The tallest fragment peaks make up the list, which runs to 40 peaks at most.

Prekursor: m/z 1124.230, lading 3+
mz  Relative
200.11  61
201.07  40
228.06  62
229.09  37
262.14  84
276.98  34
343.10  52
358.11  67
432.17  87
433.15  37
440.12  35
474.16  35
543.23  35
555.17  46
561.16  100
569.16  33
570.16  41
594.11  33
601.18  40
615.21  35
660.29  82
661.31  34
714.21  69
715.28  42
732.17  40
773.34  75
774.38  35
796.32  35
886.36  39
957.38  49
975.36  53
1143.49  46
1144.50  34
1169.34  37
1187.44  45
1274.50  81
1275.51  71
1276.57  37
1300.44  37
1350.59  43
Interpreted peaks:
y2 262.14
y4 432.17
y5 561.16
y6 660.29
y7 773.34
y8 886.36
y10 1143.49
y11 1274.50
b6 732.17
b8 975.36
b10 1187.44
b10++ 594.11
b11 1300.44
b5-H2O 601.18
b6-H2O 714.21
b8-H2O 957.38
y6 iso1 661.31
b6-H2O iso1 715.28
y7 iso1 774.38
y10 iso1 1144.50
y11 iso1 1275.51
Candidate: EVM(ox)ENLKDPDININIDQVMEQLLVEGIDK (90%)
Formula: C144H240N36O52S2
Theoretical neutral mass: 3369.6684 Da
Explained intensity: 59%
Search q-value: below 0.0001
From protein: Transaldolase (tal, Q118F4)
Organism: Trichodesmium erythraeum
Residues the ladder does not order: E1-L6, K7-D8, P9-D10, N12-V18, E20-Q21, G26-I27, D28-K29

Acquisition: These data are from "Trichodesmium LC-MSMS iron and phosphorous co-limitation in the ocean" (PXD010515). The biological source of the sample is Trichodesmium erythraeum IMS101. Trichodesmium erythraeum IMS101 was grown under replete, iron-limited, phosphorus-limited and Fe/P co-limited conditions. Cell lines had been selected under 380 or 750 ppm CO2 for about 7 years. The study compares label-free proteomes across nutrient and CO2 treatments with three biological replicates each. Conditions of this sample: strain: IMS101. The proteins had been digested by trypsin. The instrument was Orbitrap Fusion. Expect fragment mass errors of up to 0.5 m/z.